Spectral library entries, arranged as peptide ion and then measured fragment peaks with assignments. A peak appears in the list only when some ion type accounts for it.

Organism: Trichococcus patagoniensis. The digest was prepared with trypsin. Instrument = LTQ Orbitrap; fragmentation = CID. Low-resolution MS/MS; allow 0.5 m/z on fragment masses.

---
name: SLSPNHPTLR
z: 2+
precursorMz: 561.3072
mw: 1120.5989
mz_array: [303.06, 369.17, 417.75, 461.16, 481.05, 486.40, 552.33, 623.37, 636.21, 737.20, 834.29, 921.46, 947.50]
intensity_array: [8, 11, 60, 100, 3, 28, 69, 15, 14, 7, 37, 11, 8]
ion: ["y5-H2O++", "y6++", "y7++ or b8++", "y8++", "b5-H2O+", "y4+", "precursor-H2O++", "y5+", "b6+", "y6+", "y7+ or b8+", "y8+", "b9+"]
Reliability: almost certain, 99%